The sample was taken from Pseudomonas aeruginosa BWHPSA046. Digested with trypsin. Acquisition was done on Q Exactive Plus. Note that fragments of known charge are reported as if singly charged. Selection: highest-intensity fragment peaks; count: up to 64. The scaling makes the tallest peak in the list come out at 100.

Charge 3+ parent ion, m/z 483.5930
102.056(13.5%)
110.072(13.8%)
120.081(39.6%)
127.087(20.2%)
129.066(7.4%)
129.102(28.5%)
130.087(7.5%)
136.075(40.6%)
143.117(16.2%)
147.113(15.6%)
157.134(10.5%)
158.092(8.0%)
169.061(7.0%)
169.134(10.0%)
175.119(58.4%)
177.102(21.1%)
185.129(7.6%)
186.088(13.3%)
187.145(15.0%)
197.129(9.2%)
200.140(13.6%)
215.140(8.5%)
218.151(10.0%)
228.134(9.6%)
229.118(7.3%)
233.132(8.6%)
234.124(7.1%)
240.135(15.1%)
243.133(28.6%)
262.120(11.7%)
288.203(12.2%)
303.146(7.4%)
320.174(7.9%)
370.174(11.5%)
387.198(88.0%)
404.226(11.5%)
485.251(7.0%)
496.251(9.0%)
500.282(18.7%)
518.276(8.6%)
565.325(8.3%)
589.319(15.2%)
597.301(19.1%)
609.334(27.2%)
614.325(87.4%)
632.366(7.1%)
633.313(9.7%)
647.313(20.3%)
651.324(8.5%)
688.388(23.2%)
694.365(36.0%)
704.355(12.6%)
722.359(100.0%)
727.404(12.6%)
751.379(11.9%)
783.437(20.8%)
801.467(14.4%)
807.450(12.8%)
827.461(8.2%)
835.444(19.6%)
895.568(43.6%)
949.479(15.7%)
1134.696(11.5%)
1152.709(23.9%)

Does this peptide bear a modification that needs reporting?
No, nothing to report.

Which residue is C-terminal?
R = arginine.

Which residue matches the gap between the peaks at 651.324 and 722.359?
Delta = 71.035; match: alanine (A) (residue mass 71.037).

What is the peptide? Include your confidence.
YRPFSAINLPDR [firm, 99%]

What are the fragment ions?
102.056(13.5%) ?
110.072(13.8%) ?
120.081(39.6%) F immonium
127.087(20.2%) ?
129.066(7.4%) ?
129.102(28.5%) ?
130.087(7.5%) ?
136.075(40.6%) Y immonium
143.117(16.2%) ?
147.113(15.6%) ?
157.134(10.5%) internal-AI-CO
158.092(8.0%) y1-NH3
169.061(7.0%) ?
169.134(10.0%) ?
175.119(58.4%) y1
177.102(21.1%) ?
185.129(7.6%) internal-AI
186.088(13.3%) ?
187.145(15.0%) ?
197.129(9.2%) ?
200.140(13.6%) internal-IN-CO
215.140(8.5%) ?
218.151(10.0%) ?
228.134(9.6%) internal-IN
229.118(7.3%) ?
233.132(8.6%) ?
234.124(7.1%) ?
240.135(15.1%) ?
243.133(28.6%) ?
262.120(11.7%) ?
288.203(12.2%) ?
303.146(7.4%) b2-NH3
320.174(7.9%) b2
370.174(11.5%) y3-NH3
387.198(88.0%) y3
404.226(11.5%) ?
485.251(7.0%) ?
496.251(9.0%) ?
500.282(18.7%) y4
518.276(8.6%) ?
565.325(8.3%) ?
589.319(15.2%) ?
597.301(19.1%) y5-NH3
609.334(27.2%) ?
614.325(87.4%) y5
632.366(7.1%) ?
633.313(9.7%) b5-H2O
647.313(20.3%) ?
651.324(8.5%) b5
688.388(23.2%) ?
694.365(36.0%) a6
704.355(12.6%) b6-H2O
722.359(100.0%) b6
727.404(12.6%) y6
751.379(11.9%) ?
783.437(20.8%) ?
801.467(14.4%) ?
807.450(12.8%) a7
827.461(8.2%) ?
835.444(19.6%) b7
895.568(43.6%) ?
949.479(15.7%) b8
1134.696(11.5%) ?
1152.709(23.9%) ?

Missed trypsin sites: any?
None present.

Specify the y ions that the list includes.
y1, y3, y4, y5 and y6.

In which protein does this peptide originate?
2-isopropylmalate synthase (leuA, Q9HXK5), residues 11 to 22.